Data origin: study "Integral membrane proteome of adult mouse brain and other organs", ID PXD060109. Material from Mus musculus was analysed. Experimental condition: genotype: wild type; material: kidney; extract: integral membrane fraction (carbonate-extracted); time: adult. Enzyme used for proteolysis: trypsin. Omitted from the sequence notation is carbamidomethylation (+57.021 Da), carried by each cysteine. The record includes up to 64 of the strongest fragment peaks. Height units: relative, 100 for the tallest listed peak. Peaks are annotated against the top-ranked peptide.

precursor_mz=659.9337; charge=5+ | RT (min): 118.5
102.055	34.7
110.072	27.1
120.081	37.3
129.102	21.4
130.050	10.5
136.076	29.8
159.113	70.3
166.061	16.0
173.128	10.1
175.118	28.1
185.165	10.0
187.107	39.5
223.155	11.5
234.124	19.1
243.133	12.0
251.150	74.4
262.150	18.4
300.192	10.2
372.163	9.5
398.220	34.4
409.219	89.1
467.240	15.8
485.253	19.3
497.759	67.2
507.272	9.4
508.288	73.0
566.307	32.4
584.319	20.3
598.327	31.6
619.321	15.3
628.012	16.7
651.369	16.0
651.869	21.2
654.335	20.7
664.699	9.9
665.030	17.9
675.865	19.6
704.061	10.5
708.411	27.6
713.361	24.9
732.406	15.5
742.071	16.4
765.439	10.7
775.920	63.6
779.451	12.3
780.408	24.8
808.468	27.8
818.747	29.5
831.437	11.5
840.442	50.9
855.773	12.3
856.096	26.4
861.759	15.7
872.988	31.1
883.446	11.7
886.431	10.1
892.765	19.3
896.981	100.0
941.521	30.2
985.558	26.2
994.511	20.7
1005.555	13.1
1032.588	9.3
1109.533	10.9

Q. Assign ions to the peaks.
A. 175.118 = y1, 262.150 = y2, 409.219 = y3, 508.288 = y4, 708.411 = y6, 765.439 = y7, 1032.588 = y10, 651.869 = y12 2+, 808.468 = y15 2+, 872.988 = y16 2+, 941.521 = y17 2+, 628.012 = y17 3+, 1005.555 = y18 2+, 742.071 = y20 3+, 780.408 = y21 3+, 818.747 = y22 3+, 861.759 = y23 3+, 251.150 = b2, 398.220 = b3, 485.253 = b4, 243.133 = b4 2+, 584.319 = b5, 713.361 = b6, 467.240 = b4-H2O, 234.124 = b4-H2O 2+, 566.307 = b5-H2O, 223.155 = a2, 159.113 = internal SV-CO, 187.107 = internal SV, 300.192 = internal SIV, 102.055 = E immonium, 110.072 = H immonium, 120.081 = F immonium

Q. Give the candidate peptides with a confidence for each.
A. LHFSVEEDDDVQHESILNRPGLGSIVFSR (99%)